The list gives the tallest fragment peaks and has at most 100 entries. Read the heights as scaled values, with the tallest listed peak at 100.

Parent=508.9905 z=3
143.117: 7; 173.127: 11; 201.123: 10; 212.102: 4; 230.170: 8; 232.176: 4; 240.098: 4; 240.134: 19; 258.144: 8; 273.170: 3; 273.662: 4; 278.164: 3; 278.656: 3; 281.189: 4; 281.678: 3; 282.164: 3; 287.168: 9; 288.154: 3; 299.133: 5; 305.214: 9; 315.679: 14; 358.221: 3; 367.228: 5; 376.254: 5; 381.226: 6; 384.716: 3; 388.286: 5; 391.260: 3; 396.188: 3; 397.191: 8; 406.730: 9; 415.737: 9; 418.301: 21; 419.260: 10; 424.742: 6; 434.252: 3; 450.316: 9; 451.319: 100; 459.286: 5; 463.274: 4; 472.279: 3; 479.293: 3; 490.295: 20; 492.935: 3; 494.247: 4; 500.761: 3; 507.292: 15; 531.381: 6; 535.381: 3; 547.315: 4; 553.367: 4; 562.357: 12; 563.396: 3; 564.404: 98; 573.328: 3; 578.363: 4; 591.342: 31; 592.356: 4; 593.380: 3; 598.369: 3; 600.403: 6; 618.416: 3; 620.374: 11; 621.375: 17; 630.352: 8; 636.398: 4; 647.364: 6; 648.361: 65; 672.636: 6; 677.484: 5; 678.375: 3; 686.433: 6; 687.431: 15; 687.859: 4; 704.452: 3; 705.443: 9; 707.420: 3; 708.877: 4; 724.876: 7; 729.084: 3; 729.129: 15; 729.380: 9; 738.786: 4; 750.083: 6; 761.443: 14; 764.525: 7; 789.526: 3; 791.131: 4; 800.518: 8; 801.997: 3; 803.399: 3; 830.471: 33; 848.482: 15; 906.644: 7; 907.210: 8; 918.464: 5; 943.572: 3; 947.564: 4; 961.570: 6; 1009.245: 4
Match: (+304.21)-NATGISLIK(+304.21) (confidence 99%)
PTMs: a TMTpro tag on the N-terminus and a TMTpro tag on K9; Molecular formula: C56[13C]14H123N13[15N]4O19; Calculated monoisotopic mass: 1523.9532 Da; Mass error: -2.3 ppm; Share of listed intensity explained: 52%; Backbone bonds with an ion: 8 of 8; Protein's organism: Homo sapiens; Neutral mass: 1523.950 Da; Specificity: one end was not made by the enzyme; Order not fixed by the main ion series: none
Fragment annotation:
173.127 internal IS-CO
201.123 internal IS
240.134 internal GIS-H2O
258.144 internal GIS
305.214 cleaved tag
391.260 a1
419.260 b1
451.319 y1
472.279 b2-H2O
490.295 b2
564.404 y2
573.328 b3-H2O
591.342 b3
630.352 b4-H2O
648.361 b4
677.484 y3
761.443 b5
764.525 y4
830.471 b6-H2O
848.482 b6
943.572 b7-H2O
961.570 b7

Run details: Biological source: Homo sapiens. The sample: run type: fraction series; material: spinal cord tissue; extract: high-pH reversed-phase peptide fraction; fraction: 23. Proteolytic enzyme: trypsin. The fragmentation method was HCD, and the measurements were made on Orbitrap Astral.